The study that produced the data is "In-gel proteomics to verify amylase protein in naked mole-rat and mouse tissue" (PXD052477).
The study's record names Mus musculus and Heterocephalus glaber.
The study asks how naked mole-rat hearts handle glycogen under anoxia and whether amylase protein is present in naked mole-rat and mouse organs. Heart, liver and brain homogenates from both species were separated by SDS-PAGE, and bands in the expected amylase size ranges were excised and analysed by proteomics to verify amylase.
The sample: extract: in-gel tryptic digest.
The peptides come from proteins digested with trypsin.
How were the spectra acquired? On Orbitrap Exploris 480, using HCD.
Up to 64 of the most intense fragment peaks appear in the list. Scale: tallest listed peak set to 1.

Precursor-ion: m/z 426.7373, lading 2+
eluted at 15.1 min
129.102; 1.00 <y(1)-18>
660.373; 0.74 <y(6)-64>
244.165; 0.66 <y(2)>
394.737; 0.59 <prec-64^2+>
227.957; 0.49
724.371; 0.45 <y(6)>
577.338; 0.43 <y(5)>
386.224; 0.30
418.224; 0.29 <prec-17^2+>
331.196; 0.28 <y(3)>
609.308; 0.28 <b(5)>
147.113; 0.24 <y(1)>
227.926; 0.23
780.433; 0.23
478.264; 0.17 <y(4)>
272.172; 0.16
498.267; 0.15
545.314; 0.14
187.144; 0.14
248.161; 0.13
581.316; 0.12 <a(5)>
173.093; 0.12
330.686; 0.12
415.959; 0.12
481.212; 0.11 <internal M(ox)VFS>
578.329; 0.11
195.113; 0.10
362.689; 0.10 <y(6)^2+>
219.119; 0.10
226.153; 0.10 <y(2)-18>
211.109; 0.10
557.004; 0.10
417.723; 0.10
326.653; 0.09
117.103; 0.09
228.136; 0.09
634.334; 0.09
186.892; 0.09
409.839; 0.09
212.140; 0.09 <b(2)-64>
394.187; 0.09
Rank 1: KM(ox)VFSPK, probability 0.99
PTMs: oxidation on M2
Chemical formula: C39H65N9O10S
Precursor error: +3.0 ppm
Bonds covered: 6 of 6
Neutral mass: 851.460 Da
Order taken from the database: none